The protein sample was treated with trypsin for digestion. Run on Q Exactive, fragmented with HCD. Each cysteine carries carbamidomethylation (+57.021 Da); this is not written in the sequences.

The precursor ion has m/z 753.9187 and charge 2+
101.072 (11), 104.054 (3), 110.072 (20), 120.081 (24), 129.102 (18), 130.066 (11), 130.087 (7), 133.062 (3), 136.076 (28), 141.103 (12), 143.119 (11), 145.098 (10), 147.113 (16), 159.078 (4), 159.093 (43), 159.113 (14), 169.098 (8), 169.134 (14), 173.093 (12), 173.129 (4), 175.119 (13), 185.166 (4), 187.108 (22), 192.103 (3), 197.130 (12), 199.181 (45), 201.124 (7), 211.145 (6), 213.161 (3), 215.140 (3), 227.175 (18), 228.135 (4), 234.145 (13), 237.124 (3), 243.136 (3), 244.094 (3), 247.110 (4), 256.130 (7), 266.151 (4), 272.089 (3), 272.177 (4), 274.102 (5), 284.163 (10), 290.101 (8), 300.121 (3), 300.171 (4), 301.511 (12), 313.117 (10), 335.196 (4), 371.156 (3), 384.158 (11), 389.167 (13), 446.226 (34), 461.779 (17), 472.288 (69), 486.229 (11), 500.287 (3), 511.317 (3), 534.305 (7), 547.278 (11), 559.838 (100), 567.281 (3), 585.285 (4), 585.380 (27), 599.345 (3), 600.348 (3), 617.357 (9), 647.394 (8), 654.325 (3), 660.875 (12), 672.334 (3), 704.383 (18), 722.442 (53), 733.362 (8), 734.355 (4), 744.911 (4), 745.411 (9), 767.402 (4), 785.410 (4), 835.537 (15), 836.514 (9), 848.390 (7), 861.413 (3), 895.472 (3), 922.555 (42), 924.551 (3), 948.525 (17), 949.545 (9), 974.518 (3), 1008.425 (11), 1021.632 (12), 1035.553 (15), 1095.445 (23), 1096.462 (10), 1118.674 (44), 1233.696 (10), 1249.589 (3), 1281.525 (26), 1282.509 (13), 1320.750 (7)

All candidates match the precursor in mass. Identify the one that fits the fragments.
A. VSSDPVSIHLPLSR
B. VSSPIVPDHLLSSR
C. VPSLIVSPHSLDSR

Pick A, VSSDPVSIHLPLSR.

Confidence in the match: 99%
Ions assigned:
m/z 559.84: y10++
m/z 472.29: y4
m/z 722.44: y6
m/z 1118.67: y10
m/z 922.56: y8
m/z 585.38: y5
m/z 187.11: b2
m/z 110.07: imm H
m/z 704.38: y13++
m/z 461.78: y8++
m/z 1035.55: b10
m/z 169.13: int PV-CO
m/z 159.11: a2
m/z 175.12: y1
m/z 389.17: b4
m/z 1021.63: y9
m/z 197.13: int PV
m/z 660.88: y12++
m/z 486.23: b5
m/z 1233.70: y11
m/z 284.16: int PVS
m/z 745.41: p-NH3++
m/z 617.36: y11++
m/z 290.10: int SSD
m/z 169.10: b2-H2O
m/z 647.39: int PVSIHL
m/z 201.12: int SI
m/z 1320.75: y12
m/z 256.13: b3-H2O
m/z 534.31: int PVSIH
m/z 211.15: int LP
m/z 744.91: p-H2O++
m/z 266.15: int PVS-H2O
m/z 785.41: b8
m/z 173.13: int SI-CO
m/z 585.29: b6
m/z 767.40: b8-H2O
m/z 300.12: int SDP
m/z 654.33: b7-H2O
m/z 371.16: b4-H2O
m/z 511.32: y9++
m/z 672.33: b7
m/z 272.09: int SSD-H2O
m/z 567.28: b6-H2O
Likely co-fragmented peptide: IIWSCDWTPDSK [z=2] - y1 147.11, b2 227.18, y2 234.15, y4 446.23, b4 500.29, y5 547.28, y9 1095.45, y10 1281.53